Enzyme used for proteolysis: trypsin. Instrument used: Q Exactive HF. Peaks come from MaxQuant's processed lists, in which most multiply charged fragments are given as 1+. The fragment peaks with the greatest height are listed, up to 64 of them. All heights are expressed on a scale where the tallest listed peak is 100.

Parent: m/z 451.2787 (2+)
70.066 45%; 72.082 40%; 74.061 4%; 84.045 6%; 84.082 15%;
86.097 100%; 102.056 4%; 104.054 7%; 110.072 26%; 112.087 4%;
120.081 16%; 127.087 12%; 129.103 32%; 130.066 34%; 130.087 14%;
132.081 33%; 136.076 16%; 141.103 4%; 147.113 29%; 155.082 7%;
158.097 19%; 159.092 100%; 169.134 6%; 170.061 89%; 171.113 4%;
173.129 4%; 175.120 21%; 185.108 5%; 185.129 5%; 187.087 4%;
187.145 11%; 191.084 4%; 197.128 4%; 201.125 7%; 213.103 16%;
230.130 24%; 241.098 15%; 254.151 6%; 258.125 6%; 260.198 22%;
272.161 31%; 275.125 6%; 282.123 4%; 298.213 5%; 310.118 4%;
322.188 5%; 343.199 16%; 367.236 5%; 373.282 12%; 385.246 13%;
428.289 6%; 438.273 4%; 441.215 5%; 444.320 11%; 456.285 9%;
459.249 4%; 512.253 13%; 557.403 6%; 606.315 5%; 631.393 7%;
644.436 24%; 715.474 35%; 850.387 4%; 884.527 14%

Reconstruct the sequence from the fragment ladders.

Precursor neutral mass is 900.543 Da (m/z 451.2787, charge state 2+).

y series read C-terminus first; origin at water plus a proton (19.018):
y1 147.113: +128.095 = K
y2 260.198: +113.085 = L/I
y3 373.282: +113.084 = L/I
y4 444.320: +71.038 = A
y5 557.403: +113.083 = L/I
y6 644.436: +87.033 = S
y7 715.474: +71.038 = A
From: last y ion; to: whole peptide (MH+); difference: 186.08 = W

The peptide matched here is WASLALLK; its mass is calculated as 900.543 Da. Telling L from I takes more than these masses.

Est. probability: 0.99
Fragment annotation:
  84.082 imm(K-NH3)
  86.097 imm(L/I)
  129.103 y1-H2O+
  130.087 y1-NH3+
  147.113 y1+
  159.092 imm(W)
  230.130 a2+
  254.151 ASL-H2O internal
  258.125 b2+
  260.198 y2+
  272.161 ASL internal
  298.213 LAL internal
  343.199 ASLA internal
  373.282 y3+
  385.246 SLAL internal
  444.320 y4+
  557.403 y5+
  644.436 y6+
  715.474 y7+